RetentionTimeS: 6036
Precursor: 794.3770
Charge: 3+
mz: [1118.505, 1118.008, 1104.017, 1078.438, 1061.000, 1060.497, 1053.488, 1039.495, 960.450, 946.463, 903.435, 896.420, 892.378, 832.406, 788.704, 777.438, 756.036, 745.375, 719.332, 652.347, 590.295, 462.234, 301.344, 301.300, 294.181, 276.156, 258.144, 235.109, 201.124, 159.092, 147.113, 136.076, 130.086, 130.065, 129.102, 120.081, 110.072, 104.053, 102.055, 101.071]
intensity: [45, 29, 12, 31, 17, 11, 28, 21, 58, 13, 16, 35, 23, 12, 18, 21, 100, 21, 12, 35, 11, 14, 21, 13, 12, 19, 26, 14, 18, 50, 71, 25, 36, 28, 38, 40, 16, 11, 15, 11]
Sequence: DIRDYNDADMARLLEQWEK
Confidence: fairly confident
PTMs: none; Formula: C102H157N29O35S; Error: -1.1 ppm; Backbone bonds with an ion: 8 of 18; Source protein: LRP chaperone MESD (Mesd, Q9ERE7); Location: 45-63; Precursor neutral mass: 2380.109 Da; Order not shown by the fragments: I2-D7, A8-D9, M10-L14
Fragment assignments: 756.04 [y18^3]; 147.11 [y1]; 960.45 [b16^2]; 159.09 [immonium W]; 1118.51 [b18^2 isotope]; 129.10 [y1-H2O]; 130.09 [y1-NH3]; 896.42 [b15^2]; 652.35 [y10^2]; 1078.44 [b9]; 1118.01 [b18^2]; 1053.49 [b17^2]; 258.14 [y2-H2O]; 136.08 [immonium Y]; 892.38 [b7]; 745.38 [y12^2]; 276.16 [y2]; 788.70 [precursor-NH3^3]; 201.12 [a2]; 102.06 [immonium E]; 462.23 [y3]; 719.33 [y5]; 101.07 [immonium Q]; 590.30 [y4]; 104.05 [immonium M]

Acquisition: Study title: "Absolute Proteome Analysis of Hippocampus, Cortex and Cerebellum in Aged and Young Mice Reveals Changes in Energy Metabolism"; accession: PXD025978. Species of origin: Mus musculus. Experimental condition: strain: C57BL/10J; extract: SDS lysate, MED FASP LysC and trypsin digest. The digest was prepared with trypsin. Spectra were recorded on Q Exactive HF using HCD fragmentation.